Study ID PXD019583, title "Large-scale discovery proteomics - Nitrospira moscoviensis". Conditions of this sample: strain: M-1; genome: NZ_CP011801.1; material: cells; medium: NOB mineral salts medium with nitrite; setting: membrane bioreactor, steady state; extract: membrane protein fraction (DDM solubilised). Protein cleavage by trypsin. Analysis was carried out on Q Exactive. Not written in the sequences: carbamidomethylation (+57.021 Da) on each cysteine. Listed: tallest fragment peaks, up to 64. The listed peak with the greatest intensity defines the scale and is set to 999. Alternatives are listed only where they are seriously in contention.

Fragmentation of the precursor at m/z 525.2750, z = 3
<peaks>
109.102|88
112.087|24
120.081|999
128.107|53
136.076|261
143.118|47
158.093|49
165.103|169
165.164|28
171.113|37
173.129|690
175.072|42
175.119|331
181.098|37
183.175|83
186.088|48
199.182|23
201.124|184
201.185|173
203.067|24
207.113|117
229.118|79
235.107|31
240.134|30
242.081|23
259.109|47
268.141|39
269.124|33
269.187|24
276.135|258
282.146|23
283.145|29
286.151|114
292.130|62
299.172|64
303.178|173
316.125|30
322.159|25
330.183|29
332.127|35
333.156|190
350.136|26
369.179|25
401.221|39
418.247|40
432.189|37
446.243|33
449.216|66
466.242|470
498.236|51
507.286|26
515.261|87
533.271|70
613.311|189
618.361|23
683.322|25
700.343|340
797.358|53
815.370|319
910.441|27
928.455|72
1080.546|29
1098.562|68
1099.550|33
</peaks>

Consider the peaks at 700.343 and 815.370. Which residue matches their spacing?
For a gap of 115.027, the match is aspartate (D), with residue mass 115.027.

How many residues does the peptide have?
Residues: 13.

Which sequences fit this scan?
SIFQGLIDSFYQR
Confidence in the match: 99%

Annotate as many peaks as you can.
112.087 imm(R-NH3)
120.081 imm(F)
136.076 imm(Y)
143.118 int GL-CO
158.093 y1-NH3
171.113 int GL
173.129 a2
175.072 int DS-CO
175.119 y1
186.088 int QG
201.124 b2
203.067 int DS
207.113 int SF-CO
229.118 int ID
235.107 int SF
276.135 int FQ
286.151 y2-NH3
292.130 int YQ
299.172 int QGL
303.178 y2
330.183 b3-H2O
332.127 int DSF-H2O
333.156 int FQG
350.136 int DSF
446.243 int IFQG
449.216 y3-NH3
466.242 y3
515.261 b5-H2O
533.271 b5
613.311 y4
683.322 y5-NH3
700.343 y5
797.358 y6-H2O
815.370 y6
910.441 y7-H2O
928.455 y7
1080.546 y9-H2O
1098.562 y9

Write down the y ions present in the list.
y1, y2, y3, y4, y5, y6, y7 and y9.

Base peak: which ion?
What appears at m/z 120.081 is imm(F), namely the immonium ion of phenylalanine.

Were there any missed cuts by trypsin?
No, none.

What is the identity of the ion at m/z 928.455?
m/z 928.455, ion y7, the last 7 residues (IDSFYQR), charge 1+.